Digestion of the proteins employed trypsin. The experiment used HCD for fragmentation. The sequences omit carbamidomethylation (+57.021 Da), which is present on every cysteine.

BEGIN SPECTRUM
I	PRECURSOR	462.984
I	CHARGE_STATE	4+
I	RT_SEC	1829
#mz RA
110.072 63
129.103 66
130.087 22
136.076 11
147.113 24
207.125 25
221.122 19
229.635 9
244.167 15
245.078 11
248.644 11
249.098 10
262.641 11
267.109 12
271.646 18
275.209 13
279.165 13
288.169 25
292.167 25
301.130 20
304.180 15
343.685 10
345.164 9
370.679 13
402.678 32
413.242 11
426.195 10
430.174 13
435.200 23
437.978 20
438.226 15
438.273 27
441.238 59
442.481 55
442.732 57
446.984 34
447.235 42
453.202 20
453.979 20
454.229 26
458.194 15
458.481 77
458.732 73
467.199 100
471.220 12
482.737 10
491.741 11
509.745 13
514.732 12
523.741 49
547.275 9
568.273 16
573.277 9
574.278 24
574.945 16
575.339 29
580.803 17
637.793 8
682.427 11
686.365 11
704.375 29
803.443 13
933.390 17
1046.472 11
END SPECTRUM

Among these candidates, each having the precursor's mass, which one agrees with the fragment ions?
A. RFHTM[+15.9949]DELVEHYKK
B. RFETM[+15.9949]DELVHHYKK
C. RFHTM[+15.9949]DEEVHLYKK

Answer: A
Per candidate, the matched b and y ions number 21 for A, 9 for B and 14 for C.

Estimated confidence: 99%
Fragment assignments: 467.199 (b7²⁺), 458.481 (precursor-H2O⁴⁺), 458.732 (precursor-NH3⁴⁺), 129.103 (y1-H2O), 110.072 (Imm-H), 441.238 (b3), 523.741 (b8²⁺), 447.235 (precursor-CH4SO⁴⁺ M+1), 446.984 (precursor-CH4SO⁴⁺), 402.678 (b6²⁺), 704.375 (y5), 438.273 (y3), 292.167 (internal YK), 288.169 (y4²⁺), 147.113 (y1), 130.087 (y1-NH3), 301.130 (internal HY), 221.122 (b3²⁺), 271.646 (b4²⁺), 580.803 (y9²⁺), 933.390 (b7), 568.273 (b13³⁺), 458.194 (b7-H2O²⁺), 304.180 (b2), 803.443 (y6), 430.174 (internal EHY), 275.209 (y2), 514.732 (b8-H2O²⁺), 267.109 (internal EH), 471.220 (b11³⁺), 262.641 (b4-H2O²⁺), 686.365 (y5-H2O), 1046.472 (b8), 245.078 (internal DE), 413.242 (a3), 136.076 (Imm-Y), 249.098 (internal EH-H2O), 343.685 (y5-H2O²⁺), 345.164 (b5²⁺), 573.277 (b9²⁺), 637.793 (b10²⁺)